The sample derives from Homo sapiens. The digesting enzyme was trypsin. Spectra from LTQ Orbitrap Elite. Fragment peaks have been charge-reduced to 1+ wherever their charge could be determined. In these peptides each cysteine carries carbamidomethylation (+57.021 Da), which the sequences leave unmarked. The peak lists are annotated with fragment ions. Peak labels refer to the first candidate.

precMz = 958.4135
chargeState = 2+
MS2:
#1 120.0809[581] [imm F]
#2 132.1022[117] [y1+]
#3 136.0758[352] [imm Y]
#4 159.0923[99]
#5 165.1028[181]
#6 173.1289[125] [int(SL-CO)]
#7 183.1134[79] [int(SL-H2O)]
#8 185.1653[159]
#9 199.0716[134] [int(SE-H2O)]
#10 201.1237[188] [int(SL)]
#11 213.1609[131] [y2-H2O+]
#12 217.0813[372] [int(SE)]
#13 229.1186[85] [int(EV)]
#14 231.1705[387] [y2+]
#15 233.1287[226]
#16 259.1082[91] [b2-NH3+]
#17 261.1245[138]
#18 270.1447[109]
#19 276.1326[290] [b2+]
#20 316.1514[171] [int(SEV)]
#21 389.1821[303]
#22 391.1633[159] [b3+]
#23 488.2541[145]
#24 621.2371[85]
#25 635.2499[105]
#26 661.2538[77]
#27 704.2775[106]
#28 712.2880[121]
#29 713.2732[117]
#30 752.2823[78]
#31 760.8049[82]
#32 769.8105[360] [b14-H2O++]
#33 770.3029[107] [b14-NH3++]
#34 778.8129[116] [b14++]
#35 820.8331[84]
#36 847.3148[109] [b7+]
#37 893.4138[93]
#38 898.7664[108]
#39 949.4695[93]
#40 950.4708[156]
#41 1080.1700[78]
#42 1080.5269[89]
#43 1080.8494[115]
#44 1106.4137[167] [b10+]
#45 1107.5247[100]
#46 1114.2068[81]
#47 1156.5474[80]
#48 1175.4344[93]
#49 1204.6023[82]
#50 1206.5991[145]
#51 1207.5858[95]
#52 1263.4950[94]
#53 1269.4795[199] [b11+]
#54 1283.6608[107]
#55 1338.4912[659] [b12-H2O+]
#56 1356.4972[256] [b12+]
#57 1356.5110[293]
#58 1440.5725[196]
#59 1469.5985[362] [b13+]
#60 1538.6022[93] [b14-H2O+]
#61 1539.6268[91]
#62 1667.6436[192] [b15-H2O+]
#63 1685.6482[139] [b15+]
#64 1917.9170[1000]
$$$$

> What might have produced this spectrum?
FQDMMGHGSDYSLSEVL
How sure: 0.99

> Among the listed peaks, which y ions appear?
y1 and y2.

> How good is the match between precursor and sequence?
The m/z should be 958.4137 in theory, so the error is -0.2 ppm.